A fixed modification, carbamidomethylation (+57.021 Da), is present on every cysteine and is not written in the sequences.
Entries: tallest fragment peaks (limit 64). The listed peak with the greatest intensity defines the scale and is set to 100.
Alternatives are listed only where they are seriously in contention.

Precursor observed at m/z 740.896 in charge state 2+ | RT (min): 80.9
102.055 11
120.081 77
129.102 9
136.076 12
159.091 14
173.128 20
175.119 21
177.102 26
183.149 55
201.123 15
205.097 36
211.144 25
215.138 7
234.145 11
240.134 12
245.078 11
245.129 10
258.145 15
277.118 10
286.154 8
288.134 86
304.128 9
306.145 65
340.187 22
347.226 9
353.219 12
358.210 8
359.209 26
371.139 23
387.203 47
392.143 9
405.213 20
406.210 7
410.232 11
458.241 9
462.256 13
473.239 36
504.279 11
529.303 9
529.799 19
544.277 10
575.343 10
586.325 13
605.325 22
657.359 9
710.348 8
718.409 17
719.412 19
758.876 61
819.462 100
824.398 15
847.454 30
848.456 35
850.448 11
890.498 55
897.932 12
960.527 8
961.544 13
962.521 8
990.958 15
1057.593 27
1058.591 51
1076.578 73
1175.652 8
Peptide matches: {"GFTVWAPFLDISK": 0.99}
PTMs: none
Cleavages seen: 9 of 12
Source protein: WD repeat-containing protein 7 (PSYICH_LOCUS11457, A0A9P0GC98)
Observed mass: 1479.777 Da
Stretches of unproven order: G1-F2, P7-F8, S12-K13
Matched peaks: y7+ = 819.462; b3-H2O+ = 288.134; immonium F = 120.081; y9+ = 1076.578; b3+ = 306.145; y8+ = 890.498; b4-H2O+ = 387.203; b2+ = 205.097; int PFLD = 473.239; a2+ = 177.102; b4+ = 405.213; int TV-CO = 173.128; int TV = 201.123; immonium W = 159.091; y4+ = 462.256; int PFLDI = 586.325; y2+ = 234.145; y7++ = 410.232; int PF = 245.129; y5+ = 575.343; int TVWA = 458.241; y1-H2O+ = 129.102; y3+ = 347.226; y10+ = 1175.652; int PFL = 358.210; int VW = 286.154
Apparently also in the isolation window: SSFESMFDEVPIELTVTER [z=3] - y1+ = 175.119; y4+ = 504.279; y5+ = 605.325; y6+ = 718.409; y7+ = 847.454; y9+ = 1057.593

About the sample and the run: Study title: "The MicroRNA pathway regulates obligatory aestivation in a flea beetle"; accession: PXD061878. The sample was obtained from Psylliodes chrysocephalus. Recorded for this sample: material: whole body, adult females (pool of 4). Peptides were produced with trypsin as the protease. MS instrument: Q Exactive | fragmentation: HCD.